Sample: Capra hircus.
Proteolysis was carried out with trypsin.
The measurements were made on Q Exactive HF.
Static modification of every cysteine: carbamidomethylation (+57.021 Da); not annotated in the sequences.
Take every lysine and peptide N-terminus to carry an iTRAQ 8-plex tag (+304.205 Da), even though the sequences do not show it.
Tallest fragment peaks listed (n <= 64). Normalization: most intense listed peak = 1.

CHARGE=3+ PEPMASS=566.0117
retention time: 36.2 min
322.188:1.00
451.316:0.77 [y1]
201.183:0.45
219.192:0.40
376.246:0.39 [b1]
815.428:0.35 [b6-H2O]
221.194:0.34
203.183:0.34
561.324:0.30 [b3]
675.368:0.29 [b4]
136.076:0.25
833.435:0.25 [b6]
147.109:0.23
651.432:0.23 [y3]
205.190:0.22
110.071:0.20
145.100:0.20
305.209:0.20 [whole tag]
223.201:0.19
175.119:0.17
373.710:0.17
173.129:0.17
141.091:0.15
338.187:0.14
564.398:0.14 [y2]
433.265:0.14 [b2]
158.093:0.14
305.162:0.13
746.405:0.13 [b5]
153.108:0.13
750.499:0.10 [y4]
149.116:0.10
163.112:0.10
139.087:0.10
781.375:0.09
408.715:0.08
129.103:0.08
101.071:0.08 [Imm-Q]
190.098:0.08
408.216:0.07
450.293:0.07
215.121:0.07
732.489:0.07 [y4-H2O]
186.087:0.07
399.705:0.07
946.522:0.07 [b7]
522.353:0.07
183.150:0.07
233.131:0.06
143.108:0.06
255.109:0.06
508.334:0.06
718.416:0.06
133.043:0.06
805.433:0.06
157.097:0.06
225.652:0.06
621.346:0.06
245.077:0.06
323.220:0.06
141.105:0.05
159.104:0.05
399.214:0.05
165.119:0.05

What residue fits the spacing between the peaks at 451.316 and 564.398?
A residue mass of 113.084, that of leucine or isoleucine (L/I), matches the observed gap of 113.082.

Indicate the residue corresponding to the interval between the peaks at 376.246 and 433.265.
A gap of 57.019 fits glycine (G), residue mass 57.021.

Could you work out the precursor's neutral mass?
(m/z − 1.00728) × 3 = 1695.013 Da.

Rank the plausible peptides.
1) AGQNASIVSLK: 99%

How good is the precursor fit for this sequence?
The expected m/z is 566.0120, making the error -0.5 ppm.

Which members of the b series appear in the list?
b1, b2, b3, b4, b5, b6 and b7.

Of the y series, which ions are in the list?
y1, y2, y3 and y4.

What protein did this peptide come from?
RNA cytidine acetyltransferase (NAT10, A0A452G5V1), residues 979 to 989.